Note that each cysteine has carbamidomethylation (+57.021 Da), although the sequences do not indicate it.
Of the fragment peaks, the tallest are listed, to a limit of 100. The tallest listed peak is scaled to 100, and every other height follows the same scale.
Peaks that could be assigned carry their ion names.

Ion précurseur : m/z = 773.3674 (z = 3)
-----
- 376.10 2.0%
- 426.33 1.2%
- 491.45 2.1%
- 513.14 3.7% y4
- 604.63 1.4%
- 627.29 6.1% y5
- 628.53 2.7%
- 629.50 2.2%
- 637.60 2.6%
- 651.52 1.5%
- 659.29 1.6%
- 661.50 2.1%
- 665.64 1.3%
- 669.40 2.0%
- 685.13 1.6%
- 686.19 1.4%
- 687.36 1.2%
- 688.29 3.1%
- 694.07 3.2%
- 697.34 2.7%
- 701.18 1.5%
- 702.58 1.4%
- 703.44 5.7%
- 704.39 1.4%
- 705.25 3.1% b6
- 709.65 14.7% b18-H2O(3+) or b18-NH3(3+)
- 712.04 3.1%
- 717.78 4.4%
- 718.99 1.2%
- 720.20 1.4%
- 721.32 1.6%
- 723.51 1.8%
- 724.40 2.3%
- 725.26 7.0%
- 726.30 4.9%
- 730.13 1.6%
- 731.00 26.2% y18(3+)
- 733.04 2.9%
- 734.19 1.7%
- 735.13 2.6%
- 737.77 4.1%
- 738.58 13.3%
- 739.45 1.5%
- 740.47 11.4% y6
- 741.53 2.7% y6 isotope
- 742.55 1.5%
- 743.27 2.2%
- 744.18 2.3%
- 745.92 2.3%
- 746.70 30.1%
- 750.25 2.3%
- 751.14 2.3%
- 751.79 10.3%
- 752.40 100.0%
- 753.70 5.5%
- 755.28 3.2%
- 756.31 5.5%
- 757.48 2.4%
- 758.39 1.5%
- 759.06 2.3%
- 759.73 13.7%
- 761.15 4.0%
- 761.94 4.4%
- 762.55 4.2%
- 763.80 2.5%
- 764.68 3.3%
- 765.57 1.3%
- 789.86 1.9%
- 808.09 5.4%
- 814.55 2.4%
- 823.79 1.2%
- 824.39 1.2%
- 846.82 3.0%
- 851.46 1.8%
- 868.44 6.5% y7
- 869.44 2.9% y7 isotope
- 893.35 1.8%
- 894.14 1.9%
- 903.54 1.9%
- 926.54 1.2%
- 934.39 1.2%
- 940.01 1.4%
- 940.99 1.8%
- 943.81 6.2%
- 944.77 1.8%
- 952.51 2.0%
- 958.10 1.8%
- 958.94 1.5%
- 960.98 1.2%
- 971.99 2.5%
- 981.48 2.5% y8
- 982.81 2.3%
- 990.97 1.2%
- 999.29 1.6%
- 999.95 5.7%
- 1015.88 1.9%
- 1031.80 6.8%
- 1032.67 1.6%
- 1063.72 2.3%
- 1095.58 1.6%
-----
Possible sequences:
1. KKM(ox)EGDLNEM(ox)EIQLNHSNR, 99%
Molecular formula: C93H156N30O35S2
Calculated monoisotopic mass: 2317.0791 Da
Intensity explained: 17%
Backbone bonds with an ion: 7 of 18
Neutral mass: 2317.080 Da

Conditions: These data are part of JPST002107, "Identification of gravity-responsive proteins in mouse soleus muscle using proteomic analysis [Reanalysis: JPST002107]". Source species: Mus musculus. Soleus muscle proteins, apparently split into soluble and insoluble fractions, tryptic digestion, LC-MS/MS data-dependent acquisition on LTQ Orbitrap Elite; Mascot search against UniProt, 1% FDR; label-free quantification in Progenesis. The digest was prepared with trypsin. MS instrument: LTQ Orbitrap Elite. The fragment scans are low resolution (about ±0.5 m/z).